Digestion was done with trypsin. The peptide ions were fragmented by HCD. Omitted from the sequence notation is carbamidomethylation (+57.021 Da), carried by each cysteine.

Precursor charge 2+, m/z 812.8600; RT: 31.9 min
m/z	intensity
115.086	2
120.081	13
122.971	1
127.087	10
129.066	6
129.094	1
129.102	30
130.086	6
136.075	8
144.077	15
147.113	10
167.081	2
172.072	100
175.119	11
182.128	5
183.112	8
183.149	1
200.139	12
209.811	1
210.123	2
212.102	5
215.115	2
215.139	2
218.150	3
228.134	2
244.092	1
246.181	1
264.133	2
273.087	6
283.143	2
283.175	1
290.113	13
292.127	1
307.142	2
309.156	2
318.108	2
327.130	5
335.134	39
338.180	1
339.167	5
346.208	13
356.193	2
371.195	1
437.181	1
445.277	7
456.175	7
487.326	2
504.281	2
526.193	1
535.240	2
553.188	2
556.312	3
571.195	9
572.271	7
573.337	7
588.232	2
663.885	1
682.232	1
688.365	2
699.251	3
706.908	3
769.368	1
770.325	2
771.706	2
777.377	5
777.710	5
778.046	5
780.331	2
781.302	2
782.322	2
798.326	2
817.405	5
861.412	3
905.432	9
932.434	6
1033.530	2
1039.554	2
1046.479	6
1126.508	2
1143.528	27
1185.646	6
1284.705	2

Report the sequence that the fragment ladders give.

At charge 2+, a precursor m/z of 812.8600 gives a neutral mass of 1623.705 Da.

Reading the y ions from the C-terminus, with water plus a proton (19.018) as the start:
y1 147.113: +128.095 = K
y2 218.150: +71.037 = A
y 346.208: +128.058 = a gap consistent with Q, or A + G
y 445.277: +99.069 = V
y 573.337: +128.060 = Q
y 688.365: +115.028 = D
y 817.405: +129.040 = E
y 932.434: +115.029 = D
y 1046.479: +114.045 = N
y 1143.528: +97.049 = P
The gap from the last y ion to the whole peptide (MH+) is 481.18, which corresponds to unidentified residues

b series read N-terminus first; origin at a proton (1.007):
b 172.072: +171.065 = a gap consistent with G + N
b 335.134: +163.062 = Y

The complement of y 1143.528 lies 147.06 from b 335.134: F

The steps fix [171.065 Da]YFPNDEDQV[128.058 Da]AK, where a mass stands for residues that they leave open.

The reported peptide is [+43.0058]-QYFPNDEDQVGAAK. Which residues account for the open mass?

[+43.0058]-Q accounts for the 171.065 gap (calc. 171.064).
GA accounts for the 128.058 gap (calc. 128.059).
Its calculated mass is 1623.717 Da, and the precursor gives 1623.705.

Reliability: 90%
Fragment matches:
| m/z | ion |
|---|---|
| 120.081 | immonium F |
| 129.066 | GA internal |
| 129.102 | y1-H2O |
| 130.086 | y1-NH3 |
| 136.075 | immonium Y |
| 144.077 | a1 |
| 147.113 | y1 |
| 172.072 | b1 |
| 200.139 | y2-H2O |
| 212.102 | PN internal |
| 218.150 | y2 |
| 228.134 | QV internal |
| 244.092 | DQ internal |
| 307.142 | a2 |
| 318.108 | b2-NH3 |
| 327.130 | PND internal |
| 335.134 | b2 |
| 346.208 | y4 |
| 356.193 | QVGA internal |
| 445.277 | y5 |
| 456.175 | PNDE internal |
| 556.312 | y6-NH3 |
| 572.271 | y11++ |
| 573.337 | y6 |
| 688.365 | y7 |
| 817.405 | y8 |
| 932.434 | y9 |
| 1046.479 | y10 |
| 1126.508 | y11-NH3 |
| 1143.528 | y11 |